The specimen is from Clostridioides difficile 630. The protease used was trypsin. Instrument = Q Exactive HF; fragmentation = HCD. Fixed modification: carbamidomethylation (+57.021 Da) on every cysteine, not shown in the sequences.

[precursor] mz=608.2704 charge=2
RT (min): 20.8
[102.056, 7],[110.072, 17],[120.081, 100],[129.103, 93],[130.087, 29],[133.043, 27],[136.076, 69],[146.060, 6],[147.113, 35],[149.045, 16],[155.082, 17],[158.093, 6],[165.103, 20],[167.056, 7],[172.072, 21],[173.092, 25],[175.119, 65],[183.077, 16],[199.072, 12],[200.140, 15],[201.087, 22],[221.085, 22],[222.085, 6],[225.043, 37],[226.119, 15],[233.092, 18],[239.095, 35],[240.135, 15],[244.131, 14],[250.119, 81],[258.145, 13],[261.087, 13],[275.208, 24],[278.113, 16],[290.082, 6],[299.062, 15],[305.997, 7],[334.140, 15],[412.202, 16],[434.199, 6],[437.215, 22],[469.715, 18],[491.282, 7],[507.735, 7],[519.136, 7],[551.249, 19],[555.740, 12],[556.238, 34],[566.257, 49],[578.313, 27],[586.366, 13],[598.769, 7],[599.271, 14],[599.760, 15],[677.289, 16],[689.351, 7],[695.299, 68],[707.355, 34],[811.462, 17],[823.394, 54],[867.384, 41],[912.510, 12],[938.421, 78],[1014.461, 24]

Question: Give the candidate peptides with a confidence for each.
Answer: NYDKEEFDR (firm)

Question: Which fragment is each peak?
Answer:
120.08,Imm-F
250.12,a2
938.42,y7
136.08,Imm-Y
695.30,y5
175.12,y1
823.39,y6
566.26,y4
437.22,y3
551.25,y8 2+
469.72,y7 2+
278.11,b2
677.29,y5-H2O
412.20,y6 2+
599.76,precursor-NH3 2+
240.14,internal-KE-H2O
244.13,internal-DK
261.09,b2-NH3
258.15,internal-KE
102.06,Imm-E
158.09,y1-NH3

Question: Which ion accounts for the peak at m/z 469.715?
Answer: m/z 469.715 is identified as y7 2+, representing the last 7 residues (DKEEFDR), charge 2+.

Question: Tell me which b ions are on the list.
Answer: b2.